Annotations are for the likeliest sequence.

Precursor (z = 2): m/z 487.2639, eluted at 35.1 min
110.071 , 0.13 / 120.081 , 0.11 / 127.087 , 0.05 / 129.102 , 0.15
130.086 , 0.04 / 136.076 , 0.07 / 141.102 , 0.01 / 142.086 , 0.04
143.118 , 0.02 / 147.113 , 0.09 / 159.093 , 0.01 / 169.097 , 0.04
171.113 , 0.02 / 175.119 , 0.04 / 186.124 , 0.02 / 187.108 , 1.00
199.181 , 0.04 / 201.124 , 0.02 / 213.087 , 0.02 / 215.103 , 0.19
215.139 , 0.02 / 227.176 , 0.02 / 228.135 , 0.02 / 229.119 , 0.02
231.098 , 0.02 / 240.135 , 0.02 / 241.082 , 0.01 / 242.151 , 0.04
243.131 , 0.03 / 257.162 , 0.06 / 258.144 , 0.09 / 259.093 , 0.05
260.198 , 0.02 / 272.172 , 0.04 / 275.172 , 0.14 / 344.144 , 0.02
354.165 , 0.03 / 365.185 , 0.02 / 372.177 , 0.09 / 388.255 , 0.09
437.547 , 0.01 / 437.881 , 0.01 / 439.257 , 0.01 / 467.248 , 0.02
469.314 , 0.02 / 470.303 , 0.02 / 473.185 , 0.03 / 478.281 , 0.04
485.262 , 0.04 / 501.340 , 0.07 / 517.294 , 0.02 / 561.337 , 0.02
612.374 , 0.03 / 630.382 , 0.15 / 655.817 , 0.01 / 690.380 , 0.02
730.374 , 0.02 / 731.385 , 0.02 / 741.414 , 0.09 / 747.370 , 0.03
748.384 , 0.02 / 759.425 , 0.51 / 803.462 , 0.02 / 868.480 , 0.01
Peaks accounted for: 147.113 [y1 +K], 275.172 [y2 +Q], 388.255 [y3 +I], 501.340 [y4 +L], 630.382 [y5 +E], 759.425 [y6 +E], 215.103 [b2 +DV], 344.144 [b3 +E], 473.185 [b4 +E], 129.102 [y1-H2O], 130.086 [y1-NH3], 257.162 [y2-H2O], 258.144 [y2-NH3], 612.374 [y5-H2O], 741.414 [y6-H2O], 187.108 [a2], 199.181 [int LI-CO], 201.124 [int VE-CO], 227.176 [int LI], 229.119 [int VE], 231.098 [int EE-CO], 241.082 [int EE-H2O], 242.151 [int IQ], 259.093 [int EE], 354.165 [int EEL-H2O], 372.177 [int EEL], 485.262 [int EELI]
Matches:
#1 DVEELIQK, 0.99
Modifications: none | Monoisotopic mass: 972.5128 Da | Mass error: +0.5 ppm | Bond coverage: 6 of 7 | Stretches of unproven order: D1-V2

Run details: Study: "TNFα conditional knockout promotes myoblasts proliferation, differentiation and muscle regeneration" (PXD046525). The sample is from Mus musculus. Sample details: material: primary myoblasts; genotype: floxed control (Tnf flox); time: 2 days differentiation; extract: nuclear protein fraction. Proteins were proteolysed with trypsin. The instrument was Orbitrap Exploris 480, and the fragmentation method was HCD.